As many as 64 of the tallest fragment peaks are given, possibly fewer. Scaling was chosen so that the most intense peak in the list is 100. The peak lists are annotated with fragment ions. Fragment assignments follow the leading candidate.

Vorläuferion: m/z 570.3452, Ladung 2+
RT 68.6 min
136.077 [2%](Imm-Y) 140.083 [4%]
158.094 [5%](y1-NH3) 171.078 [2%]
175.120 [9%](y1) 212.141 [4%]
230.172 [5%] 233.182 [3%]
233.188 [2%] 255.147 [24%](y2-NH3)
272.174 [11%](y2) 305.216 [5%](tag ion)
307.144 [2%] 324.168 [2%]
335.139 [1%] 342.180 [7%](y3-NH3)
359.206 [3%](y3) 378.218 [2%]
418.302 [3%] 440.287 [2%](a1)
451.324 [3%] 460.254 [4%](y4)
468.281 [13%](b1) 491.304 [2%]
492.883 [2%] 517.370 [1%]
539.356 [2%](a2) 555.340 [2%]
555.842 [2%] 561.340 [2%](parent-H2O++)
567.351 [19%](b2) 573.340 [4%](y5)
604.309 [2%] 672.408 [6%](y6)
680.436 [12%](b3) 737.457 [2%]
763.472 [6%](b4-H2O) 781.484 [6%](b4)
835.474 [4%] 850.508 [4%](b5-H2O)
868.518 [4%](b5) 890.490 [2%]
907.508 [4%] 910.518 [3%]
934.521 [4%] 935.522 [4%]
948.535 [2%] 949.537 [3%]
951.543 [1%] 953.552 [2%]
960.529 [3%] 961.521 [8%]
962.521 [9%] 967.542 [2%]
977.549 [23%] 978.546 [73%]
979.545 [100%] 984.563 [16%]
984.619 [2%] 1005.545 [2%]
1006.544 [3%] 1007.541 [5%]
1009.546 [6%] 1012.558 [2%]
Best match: (tmtpro)-YVLTSPR (0.99)
Mass error: +7.7 ppm
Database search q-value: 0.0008
Protein's organism: Mus musculus

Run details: organism=Mus musculus. Conditions of this sample: run type: fraction series; material: hippocampus; fraction: 6. Proteins were cut into peptides with trypsin. Fragmentation: HCD; instrument: Orbitrap Exploris 480.